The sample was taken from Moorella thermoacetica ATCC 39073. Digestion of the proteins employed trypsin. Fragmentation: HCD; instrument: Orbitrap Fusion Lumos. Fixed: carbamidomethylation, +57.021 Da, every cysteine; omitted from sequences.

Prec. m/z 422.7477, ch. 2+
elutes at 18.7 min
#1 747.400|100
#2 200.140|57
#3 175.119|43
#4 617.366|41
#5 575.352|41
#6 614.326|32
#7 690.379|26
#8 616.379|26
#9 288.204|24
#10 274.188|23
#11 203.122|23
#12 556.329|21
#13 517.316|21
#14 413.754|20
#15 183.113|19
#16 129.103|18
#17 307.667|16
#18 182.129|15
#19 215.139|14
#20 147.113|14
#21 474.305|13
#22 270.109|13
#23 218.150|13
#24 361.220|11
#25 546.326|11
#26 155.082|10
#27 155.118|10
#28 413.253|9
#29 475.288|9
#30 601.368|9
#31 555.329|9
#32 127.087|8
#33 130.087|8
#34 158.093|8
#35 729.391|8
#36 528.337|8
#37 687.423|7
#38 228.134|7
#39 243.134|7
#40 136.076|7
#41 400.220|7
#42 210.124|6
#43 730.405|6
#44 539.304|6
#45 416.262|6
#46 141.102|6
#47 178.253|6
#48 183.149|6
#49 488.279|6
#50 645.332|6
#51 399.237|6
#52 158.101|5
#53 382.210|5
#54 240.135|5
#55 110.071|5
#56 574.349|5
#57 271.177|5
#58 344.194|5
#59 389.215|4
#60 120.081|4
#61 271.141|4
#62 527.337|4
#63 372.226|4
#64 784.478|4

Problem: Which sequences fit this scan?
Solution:
- NIAAGSLAK: 0.99

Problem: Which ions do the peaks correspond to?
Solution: 129.103 [y(1)-H2O] | 130.087 [y(1)-NH3] | 147.113 [y(1)] | 200.140 [a(2)] | 210.124 [b(2)-H2O] | 218.150 [y(2)] | 228.134 [b(2)] | 271.177 [a(3)] | 475.288 [y(5)] | 546.326 [y(6)] | 617.366 [y(7)]

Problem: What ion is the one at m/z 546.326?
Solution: It is y(6) at m/z 546.326: the last 6 residues (AGSLAK), charge 1+.

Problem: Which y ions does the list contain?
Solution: y1, y2, y5, y6 and y7.

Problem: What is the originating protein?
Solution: Phosphoribosylaminoimidazole-succinocarboxamide synthase (purC, Q2RGU2), residues 96 to 104 (shared; other genes: 1).

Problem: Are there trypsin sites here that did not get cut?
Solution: No missed sites.